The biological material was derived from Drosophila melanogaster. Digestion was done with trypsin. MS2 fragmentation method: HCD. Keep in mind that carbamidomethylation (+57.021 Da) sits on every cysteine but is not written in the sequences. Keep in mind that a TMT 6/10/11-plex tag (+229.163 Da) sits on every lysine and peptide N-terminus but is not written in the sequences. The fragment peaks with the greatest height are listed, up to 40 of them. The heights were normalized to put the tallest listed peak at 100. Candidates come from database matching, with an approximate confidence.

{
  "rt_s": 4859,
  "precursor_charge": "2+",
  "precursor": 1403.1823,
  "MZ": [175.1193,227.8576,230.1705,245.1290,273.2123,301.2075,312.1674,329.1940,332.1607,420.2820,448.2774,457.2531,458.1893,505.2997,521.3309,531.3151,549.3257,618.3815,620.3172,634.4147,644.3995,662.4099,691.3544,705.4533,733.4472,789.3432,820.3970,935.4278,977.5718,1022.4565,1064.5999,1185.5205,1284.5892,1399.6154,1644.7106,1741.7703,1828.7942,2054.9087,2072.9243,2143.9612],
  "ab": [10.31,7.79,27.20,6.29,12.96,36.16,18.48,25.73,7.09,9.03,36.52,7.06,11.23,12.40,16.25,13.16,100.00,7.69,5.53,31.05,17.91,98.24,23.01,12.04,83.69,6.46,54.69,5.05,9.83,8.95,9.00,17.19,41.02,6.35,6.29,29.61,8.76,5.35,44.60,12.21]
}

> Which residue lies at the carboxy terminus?
Arginine, written R.

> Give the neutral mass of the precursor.
Neutral mass = 2 × (m/z − 1.00728) = 2804.350 Da.

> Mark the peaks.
{"175.1193": "y1 +R", "329.1940": "y3 +PG", "457.2531": "y4 +Q", "620.3172": "y5 +Y", "691.3544": "y6 +A", "820.3970": "y7 +E", "935.4278": "y8 +D", "1022.4565": "y9 +S", "1185.5205": "y10 +Y", "1284.5892": "y11 +V", "1399.6154": "y12 +D", "1644.7106": "y15 +SSA", "1741.7703": "y16 +P", "1828.7942": "y17 +S", "2072.9243": "y19 +PF", "2143.9612": "y20 +A", "301.2075": "b1 +A", "448.2774": "b2 +F", "549.3257": "b3 +T", "662.4099": "b4 +L", "733.4472": "b5 +A", "977.5718": "b7 +PF", "1064.5999": "b8 +S", "312.1674": "y3-NH3", "2054.9087": "y19-H2O", "531.3151": "b3-H2O", "644.3995": "b4-H2O", "273.2123": "a1", "420.2820": "a2", "521.3309": "a3", "634.4147": "a4", "705.4533": "a5", "245.1290": "int(PF)", "332.1607": "int(PFS)", "458.1893": "int(PSSAD)", "230.1705": "intact tag"}

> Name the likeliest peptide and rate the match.
AFTLAPFSPSSADVYSDEAYQPGR
Confidence in the match: very high, 99%

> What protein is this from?
OCIA domain-containing protein 1 (asrij, Q9W1X9), residues 134 to 157.

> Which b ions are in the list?
b1, b2, b3, b4, b5, b7 and b8.

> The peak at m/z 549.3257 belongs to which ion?
m/z 549.3257, ion b3, the first 3 residues (AFT), charge 1+.